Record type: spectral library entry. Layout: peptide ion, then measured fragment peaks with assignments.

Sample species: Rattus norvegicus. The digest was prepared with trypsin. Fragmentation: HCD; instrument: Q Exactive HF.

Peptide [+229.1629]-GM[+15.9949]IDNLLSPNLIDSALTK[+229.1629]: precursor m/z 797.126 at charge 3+
136.076 ... 21
170.118 ... 21
212.103 ... 73
217.246 ... 18
230.171 ... 28 (cleaved tag)
325.188 ... 25 (PNL internal)
375.166 ... 26
376.276 ... 100 (y1)
445.239 ... 13
477.325 ... 56 (y2)
489.361 ... 17
513.361 ... 18
523.345 ... 23
590.408 ... 41 (y3)
603.405 ... 38
661.450 ... 14 (y4)
668.356 ... 19
676.426 ... 49
683.377 ... 23
707.384 ... 18
716.490 ... 48
731.377 ... 24
748.480 ... 21 (y5)
770.408 ... 47
773.386 ... 14
776.387 ... 20 (b5)
788.392 ... 13
829.576 ... 17
844.463 ... 39
861.488 ... 19
863.505 ... 47 (y6)
883.492 ... 22
888.503 ... 26
889.473 ... 31 (b6)
976.592 ... 16 (y7)
1002.553 ... 36 (b7)
1058.601 ... 19
1089.582 ... 47 (b8)
1187.656 ... 46
1203.729 ... 14 (y9)
Chance of being right: 90%

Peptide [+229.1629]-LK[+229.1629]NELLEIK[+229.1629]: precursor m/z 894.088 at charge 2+
230.170 ... 92 (cleaved tag)
301.244 ... 12
329.239 ... 23
343.255 ... 34 (b1)
376.276 ... 63 (y1)
447.314 ... 26
471.295 ... 15
476.308 ... 23
489.362 ... 29 (y2)
507.318 ... 12
546.382 ... 17
587.441 ... 13
601.354 ... 17
618.409 ... 10 (y3)
635.380 ... 15
649.911 ... 12 (b7 2+)
651.388 ... 10
665.383 ... 54
667.372 ... 15
675.427 ... 16
748.942 ... 46
758.423 ... 23
780.941 ... 35
796.478 ... 100
799.492 ... 11
803.487 ... 13
814.964 ... 13
815.483 ... 15
816.021 ... 12
847.993 ... 18
854.973 ... 51
861.991 ... 42
867.555 ... 12
879.990 ... 11
885.605 ... 19
1053.578 ... 23
1102.576 ... 12
1103.074 ... 19
1298.813 ... 18 (b7)
1630.056 ... 25
Chance of being right: 99%

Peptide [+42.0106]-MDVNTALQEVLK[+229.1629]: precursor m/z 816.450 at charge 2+
120.081 ... 10
146.063 ... 6 (a1)
174.058 ... 16 (b1)
187.108 ... 14
214.119 ... 7 (VN internal)
216.098 ... 22 (NT internal)
218.178 ... 9
230.170 ... 20 (cleaved tag)
269.115 ... 13
287.135 ... 8 (NTA internal)
289.085 ... 38 (b2)
294.182 ... 12
329.146 ... 11 (DVN internal)
340.151 ... 6
360.159 ... 28 (a3)
376.276 ... 100 (y1)
388.154 ... 57 (b3)
463.309 ... 8
473.331 ... 17
489.361 ... 85 (y2)
502.192 ... 9
559.218 ... 6
585.235 ... 63 (b5-H2O)
588.430 ... 49 (y3)
603.247 ... 24 (b5)
656.272 ... 59 (b6-H2O)
657.267 ... 18
674.285 ... 11 (b6)
699.453 ... 7
717.472 ... 49 (y4)
787.359 ... 6
827.520 ... 8 (y5-H2O)
828.507 ... 15 (y5-NH3)
845.531 ... 59 (y5)
907.427 ... 22
917.514 ... 22
958.617 ... 60 (y6)
1029.653 ... 26 (y7)
1130.703 ... 13 (y8)
1244.745 ... 14 (y9)
Chance of being right: 99%

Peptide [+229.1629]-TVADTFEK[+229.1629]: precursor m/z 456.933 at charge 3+
102.056 ... 15 (E immonium)
110.072 ... 100
120.081 ... 40 (F immonium)
133.043 ... 7
136.076 ... 12
175.119 ... 20
217.251 ... 12
217.277 ... 19
230.170 ... 40 (cleaved tag)
248.181 ... 21
301.207 ... 7
329.238 ... 28
343.254 ... 9
345.196 ... 13
359.213 ... 15
361.723 ... 7
373.256 ... 8
376.276 ... 91 (y1)
414.292 ... 7
429.307 ... 12
430.290 ... 14 (b2)
466.300 ... 21
472.297 ... 21
487.307 ... 7 (y2-H2O)
489.361 ... 23
505.320 ... 34 (y2)
529.317 ... 25
572.325 ... 6
576.357 ... 10
585.383 ... 38
586.375 ... 10
597.345 ... 7
616.347 ... 15 (b4)
642.409 ... 12
649.391 ... 29
691.386 ... 8
717.386 ... 9 (b5)
726.389 ... 6
750.384 ... 10
826.454 ... 8
Chance of being right: 95%

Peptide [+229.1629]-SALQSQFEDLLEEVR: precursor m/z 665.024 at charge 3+
101.072 ... 23 (Q immonium)
120.081 ... 100 (F immonium)
136.076 ... 29
175.119 ... 37 (y1)
211.181 ... 37
230.171 ... 14 (cleaved tag)
239.176 ... 31
263.139 ... 15
376.276 ... 31
386.139 ... 40
388.239 ... 17 (b2)
499.221 ... 21
501.324 ... 47 (b3)
532.276 ... 23 (y4)
562.341 ... 30
564.313 ... 14
617.361 ... 17
618.355 ... 22
629.386 ... 34 (b4)
636.374 ... 18
645.357 ... 27 (y5)
716.412 ... 14 (b5)
730.446 ... 14
732.447 ... 31
758.446 ... 16 (y6)
770.419 ... 15
793.385 ... 21
794.389 ... 23
807.415 ... 24
844.474 ... 26 (b6)
857.465 ... 15
858.489 ... 15
873.467 ... 24 (y7)
893.465 ... 21
954.477 ... 17
990.526 ... 44
1002.514 ... 23 (y8)
1021.565 ... 16
1091.574 ... 20
1149.577 ... 22 (y9)
Chance of being right: 99%